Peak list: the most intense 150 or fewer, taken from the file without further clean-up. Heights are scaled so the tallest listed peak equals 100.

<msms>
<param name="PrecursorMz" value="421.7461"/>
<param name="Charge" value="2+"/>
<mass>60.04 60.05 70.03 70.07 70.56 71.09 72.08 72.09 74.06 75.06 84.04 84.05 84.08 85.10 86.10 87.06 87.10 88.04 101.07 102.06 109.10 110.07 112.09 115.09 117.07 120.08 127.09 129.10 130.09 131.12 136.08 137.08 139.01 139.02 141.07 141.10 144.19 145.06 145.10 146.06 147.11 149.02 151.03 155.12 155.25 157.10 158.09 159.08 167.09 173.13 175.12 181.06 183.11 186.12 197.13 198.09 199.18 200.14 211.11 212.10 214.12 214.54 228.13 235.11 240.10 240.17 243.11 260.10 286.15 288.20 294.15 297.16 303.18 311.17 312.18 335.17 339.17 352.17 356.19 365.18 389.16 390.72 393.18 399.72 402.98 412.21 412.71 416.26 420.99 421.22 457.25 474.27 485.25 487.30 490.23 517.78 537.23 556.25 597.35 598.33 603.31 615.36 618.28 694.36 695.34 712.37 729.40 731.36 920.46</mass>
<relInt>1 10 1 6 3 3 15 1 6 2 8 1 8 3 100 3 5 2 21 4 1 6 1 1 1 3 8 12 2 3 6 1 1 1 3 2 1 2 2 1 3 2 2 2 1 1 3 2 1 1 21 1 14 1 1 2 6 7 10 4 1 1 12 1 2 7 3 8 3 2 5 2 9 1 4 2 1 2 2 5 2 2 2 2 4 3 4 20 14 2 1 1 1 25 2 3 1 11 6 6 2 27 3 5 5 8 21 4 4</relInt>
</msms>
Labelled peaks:
* 175.12 = y(1)
* 303.18 = y(2)
* 416.26 = y(3)
* 487.30 = y(4)
* 615.36 = y(5)
* 729.40 = y(6)
* 228.13 = b(2)
* 356.19 = b(3)
* 158.09 = y(1)-NH3
* 286.15 = y(2)-NH3
* 598.33 = y(5)-NH3
* 712.37 = y(6)-NH3
* 211.11 = b(2)-NH3
* 339.17 = b(3)-NH3
* 200.14 = a(2)
* 243.11 = internal NQ
* 84.04 = immonium Q-NH3
* 86.10 = immonium L/I
* 87.06 = immonium N
* 101.07 = immonium Q
* 112.09 = immonium R-NH3
* 87.10 = immonium L/I 13C
Peptide: LNQALQR, probability 0.50; or LNQAIQR, probability 0.50
I/L variants: identical fragment masses.
Neutral mass: 841.478 Da

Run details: The sample originates from Pseudomonas aeruginosa BWHPSA046. Conditions of this sample: strain: PAO1; material: total cell lysate; extract: streptavidin enrichment of desthiobiotin-clicked proteins. Digestion was done with trypsin. Acquired on Q Exactive Plus. Note that fragments of known charge are reported as if singly charged.